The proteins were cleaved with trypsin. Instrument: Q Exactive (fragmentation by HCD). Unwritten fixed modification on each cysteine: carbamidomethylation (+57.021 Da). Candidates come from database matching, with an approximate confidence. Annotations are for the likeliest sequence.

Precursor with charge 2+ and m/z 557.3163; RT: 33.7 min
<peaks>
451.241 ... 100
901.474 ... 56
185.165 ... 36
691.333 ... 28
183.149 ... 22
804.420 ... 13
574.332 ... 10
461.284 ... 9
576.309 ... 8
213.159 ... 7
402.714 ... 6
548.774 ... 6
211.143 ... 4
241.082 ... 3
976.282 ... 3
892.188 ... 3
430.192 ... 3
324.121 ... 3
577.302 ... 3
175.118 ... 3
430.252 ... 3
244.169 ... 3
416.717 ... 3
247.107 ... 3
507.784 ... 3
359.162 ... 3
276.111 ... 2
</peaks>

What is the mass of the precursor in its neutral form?
1112.618 Da, calculated as (m/z − 1.00728) × 2.

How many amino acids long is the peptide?
Length: 10 residues.

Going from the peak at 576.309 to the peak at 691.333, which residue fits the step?
The gap amounts to 115.024; the matching residue is aspartate (D) at residue mass 115.027.

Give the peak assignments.
175.12 is y1 +R, 461.28 is y4 +KGT, 576.31 is y5 +D, 691.33 is y6 +D, 804.42 is y7 +I, 402.71 is y7²⁺, 901.47 is y8 +P, 451.24 is y8²⁺, 507.78 is y9²⁺ +I, 213.16 is b2 +VI, 185.17 is a2, 183.15 is internal IP-CO, 211.14 is internal IP

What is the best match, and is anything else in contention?
VIPIDDKGTR
Probability: 99%

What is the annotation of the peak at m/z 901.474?
m/z: 901.474 | Ion: y8 | Description: the last 8 residues (PIDDKGTR), charge 1+

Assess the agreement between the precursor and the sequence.
The error is -0.8 ppm relative to the theoretical m/z of 557.3168.

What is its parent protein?
Metallo-beta-lactamase domain-containing protein (aq_990, O67114), residues 116 to 125.